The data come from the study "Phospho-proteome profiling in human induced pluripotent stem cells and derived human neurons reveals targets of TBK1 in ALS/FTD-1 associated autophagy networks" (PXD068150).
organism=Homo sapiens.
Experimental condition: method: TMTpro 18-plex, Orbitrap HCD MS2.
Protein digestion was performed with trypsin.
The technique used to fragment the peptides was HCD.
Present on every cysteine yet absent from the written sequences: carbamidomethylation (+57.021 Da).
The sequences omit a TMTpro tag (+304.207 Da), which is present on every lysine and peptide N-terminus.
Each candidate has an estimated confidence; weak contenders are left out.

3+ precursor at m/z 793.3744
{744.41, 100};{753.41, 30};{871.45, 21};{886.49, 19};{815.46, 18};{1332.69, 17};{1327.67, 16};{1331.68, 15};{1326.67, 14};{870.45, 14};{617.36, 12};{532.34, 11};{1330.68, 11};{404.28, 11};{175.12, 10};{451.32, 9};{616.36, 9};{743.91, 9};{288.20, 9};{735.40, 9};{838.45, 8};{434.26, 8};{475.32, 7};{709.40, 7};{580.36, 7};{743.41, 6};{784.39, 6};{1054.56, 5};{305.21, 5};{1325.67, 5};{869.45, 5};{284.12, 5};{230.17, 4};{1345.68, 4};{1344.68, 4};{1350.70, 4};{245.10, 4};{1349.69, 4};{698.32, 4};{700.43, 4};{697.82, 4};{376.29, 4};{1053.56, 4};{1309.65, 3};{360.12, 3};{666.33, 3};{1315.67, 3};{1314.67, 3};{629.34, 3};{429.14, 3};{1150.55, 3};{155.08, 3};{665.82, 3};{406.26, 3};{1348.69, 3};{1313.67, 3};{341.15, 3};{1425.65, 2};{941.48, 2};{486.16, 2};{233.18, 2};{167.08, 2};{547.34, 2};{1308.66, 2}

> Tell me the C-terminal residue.
That is lysine (K).

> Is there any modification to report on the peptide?
Yes, this peptide has oxidation on M9 and phosphorylation on S11.

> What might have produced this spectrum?
#1 VAGPADAPM[+15.9949]DS[+79.9663]GAEEEK [99%]

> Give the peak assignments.
internal PAD at 284.12, intact tag at 305.21, internal GPAD at 341.15, internal PM[+15.9949]D at 360.12, a1 at 376.29, b1 at 404.28, y1 at 451.32, b2 at 475.32, b3 at 532.34, y2 at 580.36, y10-98(2+) at 697.82, y10-98(2+) M+1 at 698.32, b5 at 700.43, y3 at 709.40, b6 at 815.46, y4 at 838.45, b7 at 886.49, y8-98 at 1150.55

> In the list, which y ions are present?
y1, y2, y3 and y4.

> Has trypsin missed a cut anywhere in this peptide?
None were missed.